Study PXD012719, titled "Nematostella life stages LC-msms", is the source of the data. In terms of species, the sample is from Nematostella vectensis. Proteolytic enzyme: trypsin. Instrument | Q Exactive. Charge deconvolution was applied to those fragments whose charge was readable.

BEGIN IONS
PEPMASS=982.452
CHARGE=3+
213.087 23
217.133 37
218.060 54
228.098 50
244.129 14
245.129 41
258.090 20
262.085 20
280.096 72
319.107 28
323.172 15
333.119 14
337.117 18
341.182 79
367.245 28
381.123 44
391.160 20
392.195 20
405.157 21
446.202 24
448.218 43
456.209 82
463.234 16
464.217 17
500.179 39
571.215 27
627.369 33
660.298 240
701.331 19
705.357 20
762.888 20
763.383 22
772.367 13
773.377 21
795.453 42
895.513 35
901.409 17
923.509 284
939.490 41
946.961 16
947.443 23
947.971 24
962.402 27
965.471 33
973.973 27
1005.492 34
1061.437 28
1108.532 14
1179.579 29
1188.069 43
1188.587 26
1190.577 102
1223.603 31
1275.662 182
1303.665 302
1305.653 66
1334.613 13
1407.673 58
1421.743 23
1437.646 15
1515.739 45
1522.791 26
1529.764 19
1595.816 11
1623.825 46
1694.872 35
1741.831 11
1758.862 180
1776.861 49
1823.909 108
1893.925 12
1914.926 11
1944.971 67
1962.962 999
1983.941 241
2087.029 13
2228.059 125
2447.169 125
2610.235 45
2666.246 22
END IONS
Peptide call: LPRPYPAQPC(+57.02)KSEVAEC(+57.02)PFFAYGC(+57.02)T
Assignment confidence: 99%
Alternatives: none
Mods: carbamidomethylation on C10, carbamidomethylation on C17 and carbamidomethylation on C24
Intensity explained: 29%
Cleavages seen: 14 of 24
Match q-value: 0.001
Protein match: Uncharacterized protein (NEMVEDRAFT_v1g210724, A7SDT8)
Measured neutral mass: 2944.334 Da
Cleavage: one end was not made by the enzyme
Fragment ions:
ion	m/z
y2-H2O	262.085
y2	280.096
y3-H2O	319.107
y3	337.117
b3	367.245
internal YGC(+57.02)	381.123
internal PFF	392.195
internal C(+57.02)PF	405.157
internal PFFA	463.234
y4	500.179
y5	571.215
b5	627.369
internal PC(+57.02)KSEV	701.331
b13^2	762.888
b13^2 iso1	763.383
b7	795.453
a8	895.513
b8	923.509
y8	962.402
b20^2	1188.069
b14	1623.825
b15	1694.872
b16	1823.909
b17	1983.941
b19	2228.059
b23	2666.246